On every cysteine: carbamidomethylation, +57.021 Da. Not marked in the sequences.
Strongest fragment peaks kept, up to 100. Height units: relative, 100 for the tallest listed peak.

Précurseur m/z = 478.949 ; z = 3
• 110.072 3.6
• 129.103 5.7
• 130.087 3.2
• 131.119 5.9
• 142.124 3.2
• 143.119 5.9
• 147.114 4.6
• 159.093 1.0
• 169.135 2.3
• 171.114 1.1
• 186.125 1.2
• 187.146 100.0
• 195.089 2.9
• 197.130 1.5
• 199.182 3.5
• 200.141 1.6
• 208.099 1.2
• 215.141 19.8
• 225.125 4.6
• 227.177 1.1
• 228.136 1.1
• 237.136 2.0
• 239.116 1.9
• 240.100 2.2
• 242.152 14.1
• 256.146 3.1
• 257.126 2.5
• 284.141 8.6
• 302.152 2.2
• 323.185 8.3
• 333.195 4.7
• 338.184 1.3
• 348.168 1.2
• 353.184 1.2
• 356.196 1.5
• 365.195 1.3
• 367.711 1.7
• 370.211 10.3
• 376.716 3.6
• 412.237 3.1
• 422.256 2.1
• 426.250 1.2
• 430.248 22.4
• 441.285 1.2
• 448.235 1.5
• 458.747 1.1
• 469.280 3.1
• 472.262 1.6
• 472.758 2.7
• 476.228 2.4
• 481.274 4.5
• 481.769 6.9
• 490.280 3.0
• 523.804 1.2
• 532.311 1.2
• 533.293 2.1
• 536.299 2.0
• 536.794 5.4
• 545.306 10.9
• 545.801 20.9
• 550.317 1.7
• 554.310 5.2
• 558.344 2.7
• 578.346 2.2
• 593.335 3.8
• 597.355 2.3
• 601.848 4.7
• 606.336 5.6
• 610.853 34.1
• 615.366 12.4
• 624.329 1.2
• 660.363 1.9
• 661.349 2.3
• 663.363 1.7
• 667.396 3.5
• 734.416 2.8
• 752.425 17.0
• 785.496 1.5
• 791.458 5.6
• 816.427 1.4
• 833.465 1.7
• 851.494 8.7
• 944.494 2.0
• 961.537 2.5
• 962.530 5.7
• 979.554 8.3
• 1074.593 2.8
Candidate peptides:
  TLLQQVHGKPWK 99%
PTMs: none
Formula: C67H107N19O16
Calculated mass: 1433.8143 Da
Bonds covered: 11 of 11
Protein: tRNA wybutosine-synthesizing protein 2 homolog (TRMT12, Q53H54)
Location: 405-416
Observed mass: 1433.825 Da
Order taken from the database: none
Ions assigned: {"110.07": "H immonium", "129.10": "y1-H2O", "130.09": "y1-NH3", "147.11": "y1", "159.09": "W immonium", "186.13": "internal GK", "187.15": "a2", "195.09": "internal HG", "197.13": "b2-H2O", "199.18": "internal LL-CO", "200.14": "internal QV-CO", "215.14": "b2", "227.18": "internal LL", "228.14": "internal QV", "237.14": "internal VH", "242.15": "internal LQ", "256.15": "internal PW-CO", "257.13": "internal QQ", "284.14": "internal PW", "323.19": "internal HGK", "333.20": "y2", "356.20": "internal QQV", "365.20": "internal QVH", "370.21": "internal LQQ", "376.72": "y6 2+", "412.24": "y3-H2O", "422.26": "internal VHGK", "426.25": "y7 2+", "430.25": "y3", "469.28": "internal LQQV", "481.77": "y8-NH3 2+", "490.28": "y8 2+", "545.80": "y9-NH3 2+", "554.31": "y9 2+", "558.34": "y4", "610.85": "y10 2+", "615.37": "y5", "667.40": "y11 2+", "752.43": "y6", "851.49": "y7", "962.53": "y8-NH3", "979.55": "y8"}

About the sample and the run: Species sampled: Homo sapiens. Frag. method: HCD.